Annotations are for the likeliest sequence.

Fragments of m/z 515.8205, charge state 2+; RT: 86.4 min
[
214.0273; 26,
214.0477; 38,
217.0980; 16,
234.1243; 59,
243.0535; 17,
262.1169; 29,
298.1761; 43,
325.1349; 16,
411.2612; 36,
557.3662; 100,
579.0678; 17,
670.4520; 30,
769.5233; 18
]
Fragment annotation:
- 234.1243: a2
- 262.1169: b2
- 298.1761: PK[Lactyl] internal
- 411.2612: IPK[Lactyl] internal
- 557.3662: y4
- 670.4520: y5
- 769.5233: y6
Candidate: NFVIPK[Lactyl]IK
ID confidence: very weak, 35%
Runners-up: none close

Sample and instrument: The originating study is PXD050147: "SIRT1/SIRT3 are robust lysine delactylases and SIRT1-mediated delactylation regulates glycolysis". Biological source: Homo sapiens. Experimental condition: strain: HepG2; material: cells; health: hepatoblastoma; genotype: wild type; extract: lysine lactylation peptide enrichment (pan anti-Kla). Digestion: trypsin. Instrument: Q Exactive HF (fragmentation by HCD).